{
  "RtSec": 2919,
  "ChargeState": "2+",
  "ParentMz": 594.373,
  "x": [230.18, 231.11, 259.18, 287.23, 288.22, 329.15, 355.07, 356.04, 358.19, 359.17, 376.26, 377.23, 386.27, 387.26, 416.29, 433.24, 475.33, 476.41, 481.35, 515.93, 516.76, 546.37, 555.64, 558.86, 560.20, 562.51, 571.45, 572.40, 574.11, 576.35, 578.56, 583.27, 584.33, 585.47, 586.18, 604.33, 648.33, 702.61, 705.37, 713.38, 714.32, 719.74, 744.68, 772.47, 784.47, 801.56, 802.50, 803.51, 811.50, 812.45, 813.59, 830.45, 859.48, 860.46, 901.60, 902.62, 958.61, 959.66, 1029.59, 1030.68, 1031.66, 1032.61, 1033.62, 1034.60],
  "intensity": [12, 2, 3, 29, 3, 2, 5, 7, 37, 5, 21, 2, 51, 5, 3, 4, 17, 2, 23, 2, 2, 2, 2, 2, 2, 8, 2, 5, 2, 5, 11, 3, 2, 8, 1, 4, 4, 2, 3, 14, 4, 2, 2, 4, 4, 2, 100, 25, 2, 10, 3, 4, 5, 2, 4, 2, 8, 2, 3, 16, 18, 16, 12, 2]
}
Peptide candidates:
- (+229.16)-GVPTEVK(+229.16), confident, 99%
PTMs: a TMT 6/10/11-plex tag on the N-terminus and a TMT 6/10/11-plex tag on K7
Calculated monoisotopic mass: 1186.7327 Da
Backbone bonds with an ion: 6 of 6
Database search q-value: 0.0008
Protein match: HAUS augmin-like complex subunit 7 (HAUS7, Q99871)
Location: 89-95
Taxon: Homo sapiens
Measured neutral mass: 1186.731 Da
Residues whose order the peaks leave open: none
Annotated peaks:
  259.18 a1
  287.23 b1
  358.19 a2
  376.26 y1
  377.23 y1 13C
  386.27 b2
  387.26 b2 13C
  475.33 y2
  476.41 y2 13C
  584.33 b4
  585.47 parent-H2O²⁺
  604.33 y3
  705.37 y4
  713.38 b5
  714.32 b5 13C
  802.50 y5
  803.51 y5 13C
  812.45 b6
  813.59 b6 13C
  901.60 y6
  902.62 y6 13C

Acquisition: Organism of origin: Homo sapiens. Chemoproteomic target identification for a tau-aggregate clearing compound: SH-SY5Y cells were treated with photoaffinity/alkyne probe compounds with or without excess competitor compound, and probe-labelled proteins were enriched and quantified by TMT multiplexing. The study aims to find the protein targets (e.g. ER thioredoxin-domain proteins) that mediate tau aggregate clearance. Conditions of this sample: strain: SH-SY5Y; material: cell lysate; extract: streptavidin enrichment of probe-labelled proteins. Digest: trypsin. Spectra were recorded on Orbitrap Fusion Lumos using CID fragmentation. Fragment m/z values are accurate only to about 0.5.